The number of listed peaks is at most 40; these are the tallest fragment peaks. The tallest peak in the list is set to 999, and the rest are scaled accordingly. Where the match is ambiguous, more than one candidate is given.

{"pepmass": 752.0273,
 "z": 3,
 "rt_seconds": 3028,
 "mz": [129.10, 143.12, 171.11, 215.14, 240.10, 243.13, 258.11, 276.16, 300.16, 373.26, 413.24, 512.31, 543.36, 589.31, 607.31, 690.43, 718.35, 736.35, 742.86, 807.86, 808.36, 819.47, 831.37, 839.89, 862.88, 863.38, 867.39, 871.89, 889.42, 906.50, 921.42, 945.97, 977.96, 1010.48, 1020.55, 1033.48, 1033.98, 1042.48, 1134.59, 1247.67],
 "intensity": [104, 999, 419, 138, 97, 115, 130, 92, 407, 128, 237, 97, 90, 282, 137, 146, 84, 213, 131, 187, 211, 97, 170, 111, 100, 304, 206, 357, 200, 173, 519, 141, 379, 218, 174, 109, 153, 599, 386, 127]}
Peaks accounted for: 276.16 -> y2 | 607.31 -> y5 | 736.35 -> y6 | 867.39 -> y7 | 807.86 -> y13^2+ | 871.89 -> y14^2+ | 921.42 -> y15^2+ | 977.96 -> y16^2+ | 1042.48 -> y17^2+ | 171.11 -> b2 | 300.16 -> b3 | 413.24 -> b4 | 512.31 -> b5 | 129.10 -> y1-H2O | 839.89 -> y14-CH4SO^2+ | 862.88 -> y14-H2O^2+ | 863.38 -> y14-NH3^2+ | 889.42 -> y15-CH4SO^2+ | 945.97 -> y16-CH4SO^2+ | 1010.48 -> y17-CH4SO^2+ | 1033.48 -> y17-H2O^2+ | 143.12 -> a2 | 215.14 -> int(EL-CO) | 243.13 -> int(EL) | 808.36 -> y13^2+ isotope | 1033.98 -> y17-H2O^2+ isotope
ID: AVELVQM[Oxidation]DEDKLMEAM[Oxidation]IEK - highly likely, 95%
Modifications: oxidation on M7 and oxidation on M16
Chemical formula: C94H160N22O35S3
Explained intensity: 75%

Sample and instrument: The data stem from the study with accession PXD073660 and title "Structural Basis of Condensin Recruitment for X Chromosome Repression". Species: Caenorhabditis elegans. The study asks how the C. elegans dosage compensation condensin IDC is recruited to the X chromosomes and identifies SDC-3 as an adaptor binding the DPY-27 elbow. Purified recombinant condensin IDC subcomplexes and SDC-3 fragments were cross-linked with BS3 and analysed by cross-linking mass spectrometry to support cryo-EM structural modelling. The digesting enzyme was trypsin. Instrument: Orbitrap Ascend.